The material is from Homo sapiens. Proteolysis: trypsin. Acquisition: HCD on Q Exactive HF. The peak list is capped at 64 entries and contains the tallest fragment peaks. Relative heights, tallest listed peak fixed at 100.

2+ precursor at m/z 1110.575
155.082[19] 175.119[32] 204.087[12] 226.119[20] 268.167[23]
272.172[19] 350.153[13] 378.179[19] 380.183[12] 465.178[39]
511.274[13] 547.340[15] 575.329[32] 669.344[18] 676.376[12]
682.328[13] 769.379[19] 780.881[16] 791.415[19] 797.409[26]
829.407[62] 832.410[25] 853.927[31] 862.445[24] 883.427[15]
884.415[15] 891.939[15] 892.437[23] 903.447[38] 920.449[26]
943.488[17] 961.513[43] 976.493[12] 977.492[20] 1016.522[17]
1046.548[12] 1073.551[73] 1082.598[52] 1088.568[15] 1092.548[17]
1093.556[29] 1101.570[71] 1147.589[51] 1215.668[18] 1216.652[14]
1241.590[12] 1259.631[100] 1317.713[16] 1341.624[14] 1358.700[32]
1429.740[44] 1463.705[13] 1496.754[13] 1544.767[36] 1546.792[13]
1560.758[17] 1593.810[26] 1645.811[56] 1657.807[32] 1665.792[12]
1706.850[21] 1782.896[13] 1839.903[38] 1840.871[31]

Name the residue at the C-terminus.
Arginine (R).

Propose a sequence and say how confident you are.
GPLLGHTDAVWGLAYSAAHQR 0.99

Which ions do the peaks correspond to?
mz,ion
1259.631,y11
1073.551,y10
1101.570,parent-H2O^2
1645.811,y15
1147.589,b11
1429.740,y13
961.513,b10
903.447,y8
1839.903,y17
1544.767,y14
175.119,y1
575.329,b6
1358.700,y12
920.449,y17^2
832.410,y7
862.445,b9
268.167,b3
892.437,y16^2 isotope
791.415,b8
155.082,b2
669.344,y6
1016.522,y9
943.488,b10-H2O
1317.713,b13
547.340,a6
891.939,y16^2
883.427,y16-NH3^2
511.274,y4
1782.896,y16
676.376,b7

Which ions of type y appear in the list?
y1, y4, y6, y7, y8, y9, y10, y11, y12, y13, y14, y15, y16 and y17.

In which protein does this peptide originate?
Striatin (STRN, O43815), residues 563 to 583.